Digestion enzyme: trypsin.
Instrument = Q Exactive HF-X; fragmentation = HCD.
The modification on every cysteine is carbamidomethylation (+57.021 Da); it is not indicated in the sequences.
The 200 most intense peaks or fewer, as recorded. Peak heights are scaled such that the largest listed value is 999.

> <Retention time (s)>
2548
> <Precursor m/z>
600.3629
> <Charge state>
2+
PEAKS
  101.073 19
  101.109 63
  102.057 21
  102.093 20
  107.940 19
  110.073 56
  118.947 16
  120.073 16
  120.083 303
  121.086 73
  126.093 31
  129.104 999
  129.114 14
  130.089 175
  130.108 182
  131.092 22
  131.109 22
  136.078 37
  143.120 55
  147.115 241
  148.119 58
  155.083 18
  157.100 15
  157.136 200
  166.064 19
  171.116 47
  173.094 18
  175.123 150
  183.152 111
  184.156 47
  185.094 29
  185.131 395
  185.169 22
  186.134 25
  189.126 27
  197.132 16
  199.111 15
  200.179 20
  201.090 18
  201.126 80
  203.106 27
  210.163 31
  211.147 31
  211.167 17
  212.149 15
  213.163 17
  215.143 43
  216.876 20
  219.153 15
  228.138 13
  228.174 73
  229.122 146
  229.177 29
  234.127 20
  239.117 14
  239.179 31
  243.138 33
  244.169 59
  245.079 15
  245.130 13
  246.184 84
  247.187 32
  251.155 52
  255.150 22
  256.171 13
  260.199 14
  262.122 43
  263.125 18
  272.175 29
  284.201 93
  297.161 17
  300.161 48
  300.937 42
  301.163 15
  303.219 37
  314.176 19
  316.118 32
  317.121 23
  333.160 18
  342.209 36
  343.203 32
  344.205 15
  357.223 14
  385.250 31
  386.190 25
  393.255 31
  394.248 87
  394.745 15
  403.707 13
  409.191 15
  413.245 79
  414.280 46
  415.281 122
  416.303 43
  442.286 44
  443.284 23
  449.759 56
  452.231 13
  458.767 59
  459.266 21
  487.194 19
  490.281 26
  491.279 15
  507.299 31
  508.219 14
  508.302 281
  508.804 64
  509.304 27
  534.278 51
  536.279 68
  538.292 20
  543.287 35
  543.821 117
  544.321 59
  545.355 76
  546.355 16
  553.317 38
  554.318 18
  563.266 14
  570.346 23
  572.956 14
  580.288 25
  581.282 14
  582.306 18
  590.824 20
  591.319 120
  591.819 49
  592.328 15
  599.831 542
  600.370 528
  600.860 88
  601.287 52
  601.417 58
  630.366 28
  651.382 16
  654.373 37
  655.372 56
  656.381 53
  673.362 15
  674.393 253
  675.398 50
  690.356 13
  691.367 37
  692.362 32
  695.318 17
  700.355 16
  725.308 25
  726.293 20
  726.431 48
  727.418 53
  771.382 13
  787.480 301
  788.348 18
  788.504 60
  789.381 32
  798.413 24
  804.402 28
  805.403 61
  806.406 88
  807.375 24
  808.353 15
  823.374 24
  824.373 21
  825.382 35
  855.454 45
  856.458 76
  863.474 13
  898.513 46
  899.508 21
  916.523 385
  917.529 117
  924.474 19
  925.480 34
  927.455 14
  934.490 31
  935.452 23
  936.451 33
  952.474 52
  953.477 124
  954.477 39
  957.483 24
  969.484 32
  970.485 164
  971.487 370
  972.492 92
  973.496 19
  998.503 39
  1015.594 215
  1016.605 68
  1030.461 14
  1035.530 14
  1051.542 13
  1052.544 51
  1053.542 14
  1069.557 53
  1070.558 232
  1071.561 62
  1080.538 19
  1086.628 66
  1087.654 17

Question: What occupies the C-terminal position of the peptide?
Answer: The residue is arginine (R).

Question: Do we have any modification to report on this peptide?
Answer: No, there is none to report.

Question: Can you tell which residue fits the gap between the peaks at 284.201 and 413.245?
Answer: They sit 129.044 apart, and that matches glutamate (E) (residue mass 129.043).

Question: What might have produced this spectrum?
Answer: LAVEIEELKR
Confidence in the match: firm

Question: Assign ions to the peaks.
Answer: 175.123 y1, 303.219 y2, 416.303 y3, 545.355 y4, 674.393 y5, 787.480 y6, 394.248 y6++, 916.523 y7, 458.767 y7++, 1015.594 y8, 508.302 y8++, 1086.628 y9, 543.821 y9++, 185.131 b2, 284.201 b3, 413.245 b4, 655.372 b6, 898.513 y7-H2O, 449.759 y7-H2O++, 157.136 a2, 385.250 a4, 300.161 int. AVE, 342.209 int. VEI, 101.109 Imm-K, 102.057 Imm-E, 129.114 Imm-R, 186.134 b2 13C, 301.163 int. AVE 13C, 459.266 y7++ 13C, 508.804 y8++ 13C, 509.304 y8++ 13C2, 544.321 y9++ 13C, 546.355 y4 13C, 675.398 y5 13C, 899.508 y7-H2O 13C, 917.529 y7 13C, 1016.605 y8 13C
Probably co-isolated: KVDEAFNFVK, 2+, precursor 598.83. Ions: 147.115 y1, 228.174 b2, 246.184 y2, 343.203 b3, 393.255 y3, 507.299 y4, 543.287 b5, 654.373 y5, 690.356 b6, 804.402 b7, 969.484 y8